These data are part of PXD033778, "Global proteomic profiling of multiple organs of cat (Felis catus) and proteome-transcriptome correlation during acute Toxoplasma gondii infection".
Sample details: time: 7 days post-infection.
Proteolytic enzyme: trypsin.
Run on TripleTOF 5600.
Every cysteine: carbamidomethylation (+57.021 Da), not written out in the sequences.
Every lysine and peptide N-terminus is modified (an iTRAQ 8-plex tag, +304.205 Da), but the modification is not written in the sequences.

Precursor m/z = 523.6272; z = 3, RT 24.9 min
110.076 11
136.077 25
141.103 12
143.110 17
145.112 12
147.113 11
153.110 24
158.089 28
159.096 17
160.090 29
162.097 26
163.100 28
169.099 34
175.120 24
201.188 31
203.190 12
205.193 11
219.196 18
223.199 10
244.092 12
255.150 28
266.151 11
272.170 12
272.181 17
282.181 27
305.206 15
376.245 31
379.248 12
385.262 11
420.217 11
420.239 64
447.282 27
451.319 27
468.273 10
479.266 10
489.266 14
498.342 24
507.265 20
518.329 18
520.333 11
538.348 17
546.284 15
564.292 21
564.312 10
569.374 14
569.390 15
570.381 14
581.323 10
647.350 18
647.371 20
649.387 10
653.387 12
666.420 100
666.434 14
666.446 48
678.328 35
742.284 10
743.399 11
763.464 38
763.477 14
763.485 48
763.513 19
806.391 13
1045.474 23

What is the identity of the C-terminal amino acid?
R (arginine).

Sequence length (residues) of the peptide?
12 amino acid residues.

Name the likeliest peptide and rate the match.
DSGNQPPALLPR (99%)

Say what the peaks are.
- y1, 175.120
- y2-17, 255.150
- internal PPA, 266.151
- y2, 272.170
- internal PAL, 282.181
- y3, 385.262
- b1, 420.239
- b2-18, 489.266
- y4, 498.342
- b2, 507.265
- b3-18, 546.284
- b3, 564.292
- y5, 569.374
- y6, 666.434
- b4, 678.328
- y7, 763.485
- b5, 806.391

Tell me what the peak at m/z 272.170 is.
The peak at m/z 272.170 is assigned to y2, which represents the last 2 residues (PR), charge 1+.

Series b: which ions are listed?
b1, b2, b3, b4 and b5.